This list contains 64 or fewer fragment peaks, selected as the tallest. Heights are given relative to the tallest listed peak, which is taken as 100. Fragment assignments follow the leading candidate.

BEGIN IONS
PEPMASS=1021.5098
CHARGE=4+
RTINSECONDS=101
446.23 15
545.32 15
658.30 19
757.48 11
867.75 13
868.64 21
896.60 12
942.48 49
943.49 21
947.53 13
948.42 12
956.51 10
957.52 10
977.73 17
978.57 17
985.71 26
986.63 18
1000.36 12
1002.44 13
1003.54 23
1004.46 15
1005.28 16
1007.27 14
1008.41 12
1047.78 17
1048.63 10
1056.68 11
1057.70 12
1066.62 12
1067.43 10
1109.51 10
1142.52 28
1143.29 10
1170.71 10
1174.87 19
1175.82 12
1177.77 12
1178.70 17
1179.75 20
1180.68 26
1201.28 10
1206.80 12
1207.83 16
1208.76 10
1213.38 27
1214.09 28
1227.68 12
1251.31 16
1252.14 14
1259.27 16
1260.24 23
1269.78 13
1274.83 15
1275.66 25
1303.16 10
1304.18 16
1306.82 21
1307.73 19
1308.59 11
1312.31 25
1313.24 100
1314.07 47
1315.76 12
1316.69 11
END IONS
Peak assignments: 446.23 y4, 545.32 y5, 658.30 y6, 757.48 y7, 942.48 y9, 1170.71 y11, 1227.68 y12, 896.60 b17²⁺, 1313.24 b24²⁺ or b38³⁺, 943.49 y9 iso1
Call: ISEETHHALTELSTNAGYP(ox)ITETLSGSGDLGQVLVDAIK (25%); alternatively ISEETH(ox)HALTELSTNAGYPITETLSGSGDLGQVLVDAIK (5%); alternatively ISEETHH(ox)ALTELSTNAGYPITETLSGSGDLGQVLVDAIK (5%)

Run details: The protein sample was treated with trypsin for digestion. Source instrument: LTQ Orbitrap Velos. MS2 resolution: low (0.5 m/z tolerance).